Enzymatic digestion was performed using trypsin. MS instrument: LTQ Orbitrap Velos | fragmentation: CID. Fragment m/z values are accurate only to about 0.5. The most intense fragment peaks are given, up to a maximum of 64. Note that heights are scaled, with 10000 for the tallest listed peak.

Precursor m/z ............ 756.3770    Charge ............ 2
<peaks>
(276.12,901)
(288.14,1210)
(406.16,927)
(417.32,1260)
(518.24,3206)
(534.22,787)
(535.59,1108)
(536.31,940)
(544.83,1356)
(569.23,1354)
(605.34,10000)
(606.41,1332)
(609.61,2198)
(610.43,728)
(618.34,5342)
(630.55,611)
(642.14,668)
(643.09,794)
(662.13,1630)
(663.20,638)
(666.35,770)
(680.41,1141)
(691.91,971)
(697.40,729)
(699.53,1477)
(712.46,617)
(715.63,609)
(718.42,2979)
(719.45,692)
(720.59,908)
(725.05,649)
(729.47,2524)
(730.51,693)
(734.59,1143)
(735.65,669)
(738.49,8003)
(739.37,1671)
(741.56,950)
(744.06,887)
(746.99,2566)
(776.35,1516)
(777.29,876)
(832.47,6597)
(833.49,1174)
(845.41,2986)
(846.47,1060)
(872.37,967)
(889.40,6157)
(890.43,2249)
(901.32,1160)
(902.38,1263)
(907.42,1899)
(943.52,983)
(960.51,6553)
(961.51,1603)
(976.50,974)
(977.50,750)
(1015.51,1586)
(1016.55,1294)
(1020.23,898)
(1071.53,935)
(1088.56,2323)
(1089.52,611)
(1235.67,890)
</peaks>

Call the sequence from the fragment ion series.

For precursor m/z 756.3770 and charge 2+: neutral mass 1510.739 Da.

Start at 19.018 (water plus a proton) and follow the y series from the C-terminus:
y2 288.14: +269.12 = a gap consistent with L/I + R
y3 417.32: +129.18 = E
y4 518.24: +100.92 = T
y5 605.34: +87.10 = S
y6 718.42: +113.08 = L/I
y7 832.47: +114.05 = N
y8 960.51: +128.04 = K/Q
y9 1088.56: +128.05 = K/Q
y10 1235.67: +147.11 = F
Delta (MH+ - last y): 276.08 = a gap consistent with E + F, or E + M(+15.99), or L/I + Y

b series, N-terminal residue first, counted from a proton (1.007):
b? 680.41: +679.40 = a gap of unknown composition
b? 907.42: +227.01 = a gap consistent with A + R, or K/Q + V, or L/I + N

What the steps support is [gap 276.08]F(K/Q)(K/Q)NLSTE[gap 269.12]; they leave the rest open. Each L may be isoleucine.

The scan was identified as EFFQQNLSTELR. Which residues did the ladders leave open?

EF weighs 276.111, for the gap of 276.08.
LR weighs 269.185, for the gap of 269.12.
Peptide mass: 1510.742 Da (calculated).

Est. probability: 99%
Ion assignments: y5 = 605.34; y7 = 832.47; y8 = 960.51; b7-H2O = 889.40; y10++ = 618.34; y4 = 518.24; y6 = 718.42; y9 = 1088.56; b7 = 907.42; y8 isotope = 961.51; b6-H2O = 776.35; y9++ = 544.83; y5 isotope = 606.41; y3 = 417.32; y2 = 288.14; y7 isotope = 833.49; b5 = 680.41; y8-NH3 = 943.52; b8-H2O = 976.50; y11++ = 691.91; y9-NH3 = 1071.53; b3-H2O = 406.16; y10 = 1235.67; b4-H2O = 534.22; y6 isotope = 719.45; y9 isotope = 1089.52